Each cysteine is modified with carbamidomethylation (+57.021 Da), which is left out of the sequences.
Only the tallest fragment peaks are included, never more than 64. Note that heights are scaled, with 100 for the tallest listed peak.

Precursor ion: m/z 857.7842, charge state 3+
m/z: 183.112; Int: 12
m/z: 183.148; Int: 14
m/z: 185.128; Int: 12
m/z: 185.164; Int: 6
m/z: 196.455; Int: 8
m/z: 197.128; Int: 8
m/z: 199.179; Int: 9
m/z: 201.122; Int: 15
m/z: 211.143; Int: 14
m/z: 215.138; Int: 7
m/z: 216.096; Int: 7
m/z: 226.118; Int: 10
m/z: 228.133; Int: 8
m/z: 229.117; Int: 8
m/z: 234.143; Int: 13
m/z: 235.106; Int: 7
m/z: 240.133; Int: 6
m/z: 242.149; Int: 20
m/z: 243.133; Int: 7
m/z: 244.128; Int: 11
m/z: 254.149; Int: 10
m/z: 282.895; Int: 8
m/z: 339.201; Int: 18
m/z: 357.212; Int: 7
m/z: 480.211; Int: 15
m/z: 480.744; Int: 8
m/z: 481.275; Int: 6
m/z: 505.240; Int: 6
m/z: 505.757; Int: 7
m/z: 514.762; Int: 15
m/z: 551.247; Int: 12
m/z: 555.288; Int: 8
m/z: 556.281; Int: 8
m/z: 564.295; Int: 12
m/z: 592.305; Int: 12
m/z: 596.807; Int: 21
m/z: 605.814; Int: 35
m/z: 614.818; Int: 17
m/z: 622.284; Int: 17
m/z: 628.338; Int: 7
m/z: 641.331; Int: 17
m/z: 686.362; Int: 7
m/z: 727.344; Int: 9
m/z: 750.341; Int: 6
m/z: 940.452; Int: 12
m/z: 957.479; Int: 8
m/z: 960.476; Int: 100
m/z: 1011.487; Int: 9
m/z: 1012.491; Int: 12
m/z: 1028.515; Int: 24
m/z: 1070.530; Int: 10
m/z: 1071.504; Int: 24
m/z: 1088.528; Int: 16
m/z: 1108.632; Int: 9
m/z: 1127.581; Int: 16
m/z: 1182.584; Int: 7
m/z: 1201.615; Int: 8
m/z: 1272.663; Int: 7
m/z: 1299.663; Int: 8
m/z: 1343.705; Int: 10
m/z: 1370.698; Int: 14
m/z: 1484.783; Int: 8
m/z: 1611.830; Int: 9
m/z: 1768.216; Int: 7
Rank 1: QMLERLDAAVTAALQPLQAAMDSK, high, 99%
Monoisotopic mass: 2570.3196 Da
Mass error: +4.3 ppm
Intensity explained: 78%
Cleavages seen: 13 of 23
Taxon: Sparus aurata
Neutral mass: 2570.331 Da
Peak labels: 234.143 = y2+, 480.211 = y4+, 551.247 = y5+, 622.284 = y6+, 750.341 = y7+, 960.476 = y9+, 480.744 = y9++, 1088.528 = y10+, 1201.615 = y11+, 1272.663 = y12+, 1343.705 = y13+, 957.479 = b8+, 1028.515 = b9+, 514.762 = b9++, 1127.581 = b10+, 564.295 = b10++, 614.818 = b11++, 1299.663 = b12+, 1370.698 = b13+, 1611.830 = b15+, 1070.530 = y10-H2O+, 1071.504 = y10-NH3+, 592.305 = y11-H2O++, 940.452 = b8-NH3+, 1011.487 = b9-NH3+, 505.757 = b9-H2O++, 555.288 = b10-H2O++, 605.814 = b11-H2O++, 641.331 = b12-H2O++, 183.112 = int VT-H2O, 183.148 = int PL-CO, 185.128 = int AL, 201.122 = int VT, 211.143 = int PL, 215.138 = int LE-CO, 226.118 = int QP, 229.117 = int LD, 242.149 = int LQ, 243.133 = int LE, 244.128 = int TAA, 339.201 = int LQP, 357.212 = int TAAL, 481.275 = int PLQAA

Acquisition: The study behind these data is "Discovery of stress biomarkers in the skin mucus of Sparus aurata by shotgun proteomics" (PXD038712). The sample was prepared from Sparus aurata. Conditions of this sample: material: skin mucus; treatment: hypoxia. Enzyme used for proteolysis: trypsin. MS used: Q Exactive.